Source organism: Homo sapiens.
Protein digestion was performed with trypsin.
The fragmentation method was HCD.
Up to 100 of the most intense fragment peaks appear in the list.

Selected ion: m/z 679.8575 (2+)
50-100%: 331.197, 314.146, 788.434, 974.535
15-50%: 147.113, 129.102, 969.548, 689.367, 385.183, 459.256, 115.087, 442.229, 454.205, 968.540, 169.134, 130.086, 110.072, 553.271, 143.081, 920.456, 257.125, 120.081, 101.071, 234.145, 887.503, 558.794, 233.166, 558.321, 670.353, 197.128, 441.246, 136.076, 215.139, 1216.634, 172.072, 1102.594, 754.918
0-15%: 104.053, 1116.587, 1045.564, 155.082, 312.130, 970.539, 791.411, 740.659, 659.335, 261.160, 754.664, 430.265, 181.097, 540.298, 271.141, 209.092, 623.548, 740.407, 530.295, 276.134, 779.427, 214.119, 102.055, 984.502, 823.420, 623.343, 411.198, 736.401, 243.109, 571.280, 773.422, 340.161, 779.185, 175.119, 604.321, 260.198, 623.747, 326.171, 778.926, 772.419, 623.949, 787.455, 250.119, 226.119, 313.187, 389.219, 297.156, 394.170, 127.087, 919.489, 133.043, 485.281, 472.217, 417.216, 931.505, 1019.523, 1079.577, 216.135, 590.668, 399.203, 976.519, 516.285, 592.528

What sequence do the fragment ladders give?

The 2+ precursor at m/z 679.8575 corresponds to a neutral mass of 1357.700 Da.

y ladder from the C-terminus, baseline water + proton = 19.018:
y1 147.113: +128.095 = K
y2 234.145: +87.032 = S
y3 331.197: +97.052 = P
y4 459.256: +128.059 = Q
y5 558.321: +99.065 = V
y6 689.367: +131.046 = M
y7 788.434: +99.067 = V
y8 887.503: +99.069 = V
y9 974.535: +87.032 = S
y10 1045.564: +71.029 = A
y11 1102.594: +57.030 = G
y12 1216.634: +114.040 = N
Remainder from the last y ion to MH+: 142.07 = a gap consistent with A + A

b ions read from the N-terminal end; the starting point is a proton (1.007):
b(n) 143.081: +142.074 = a gap consistent with A + A
b(n) 257.125: +114.044 = N
b(n) 314.146: +57.021 = G
b(n) 385.183: +71.037 = A
b(n) 472.217: +87.034 = S
b(n) 571.280: +99.063 = V
b(n) 670.353: +99.073 = V

That gives {142.074}NGASVVMVQPSK; these steps do not settle the rest.

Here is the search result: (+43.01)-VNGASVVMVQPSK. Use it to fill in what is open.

142.074 = (+43.01)-V (calculated 142.074)
Whole peptide: calculated 1357.702 Da, measured 1357.700.

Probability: 99%
Assigned peaks: imm Q (101.071), imm M (104.053), a1 (115.087), y1-H2O (129.102), y1-NH3 (130.086), b1 (143.081), y1 (147.113), int. NG (172.072), y2-H2O (216.135), int. QP (226.119), y2 (234.145), int. NGA (243.109), b2 (257.125), y3-H2O (313.187), b3 (314.146), y3 (331.197), b4 (385.183), int. SVVM (417.216), y4-H2O (441.246), y4-NH3 (442.229), b5-H2O (454.205), y4 (459.256), b5 (472.217), b6-H2O (553.271), y5 (558.321), b6 (571.280), b7 (670.353), y6 (689.367), y7 (788.434), y8 (887.503), y9 (974.535), y10 (1045.564), y11 (1102.594), y12 (1216.634)